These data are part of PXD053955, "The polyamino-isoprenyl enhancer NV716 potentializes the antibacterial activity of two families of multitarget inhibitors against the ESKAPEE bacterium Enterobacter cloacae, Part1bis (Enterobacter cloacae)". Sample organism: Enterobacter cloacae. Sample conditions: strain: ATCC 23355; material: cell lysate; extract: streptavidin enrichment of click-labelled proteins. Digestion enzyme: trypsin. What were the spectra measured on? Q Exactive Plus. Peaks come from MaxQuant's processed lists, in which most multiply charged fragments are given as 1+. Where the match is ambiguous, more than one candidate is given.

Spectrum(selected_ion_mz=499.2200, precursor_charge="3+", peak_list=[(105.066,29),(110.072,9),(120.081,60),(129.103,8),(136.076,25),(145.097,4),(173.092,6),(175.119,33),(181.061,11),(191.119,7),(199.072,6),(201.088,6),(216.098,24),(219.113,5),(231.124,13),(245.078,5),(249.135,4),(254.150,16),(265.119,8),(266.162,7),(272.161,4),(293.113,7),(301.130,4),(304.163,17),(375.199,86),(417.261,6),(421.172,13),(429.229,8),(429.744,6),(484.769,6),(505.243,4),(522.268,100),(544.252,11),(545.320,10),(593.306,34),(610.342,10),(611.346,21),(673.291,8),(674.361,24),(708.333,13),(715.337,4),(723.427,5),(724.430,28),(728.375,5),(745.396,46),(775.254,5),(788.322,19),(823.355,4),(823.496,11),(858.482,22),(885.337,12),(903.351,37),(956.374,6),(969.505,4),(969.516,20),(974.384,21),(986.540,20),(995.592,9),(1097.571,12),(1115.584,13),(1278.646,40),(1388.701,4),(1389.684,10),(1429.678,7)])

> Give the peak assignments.
175.12 = y1 +R | 304.16 = y2 +E | 375.20 = y3 +A | 522.27 = y4 +F | 593.31 = y5 +A | 708.33 = y6 +D | 823.36 = y7 +D | 266.16 = b2 +KH | 429.23 = b3 +Y | 544.25 = b4 +D | 673.29 = b5 +E | 788.32 = b6 +D | 903.35 = b7 +D | 974.38 = b8 +A | 505.24 = y4-NH3 | 249.14 = b2-NH3 | 885.34 = b7-H2O | 956.37 = b8-H2O | 173.09 = int. AE-CO | 191.12 = int. AF-CO | 201.09 = int. AE | 219.11 = int. AF | 245.08 = int. DE | 301.13 = int. HY | 110.07 = imm(H) | 120.08 = imm(F) | 136.08 = imm(Y)

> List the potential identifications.
KHYDEDDAFAER
How sure: almost certain, 99%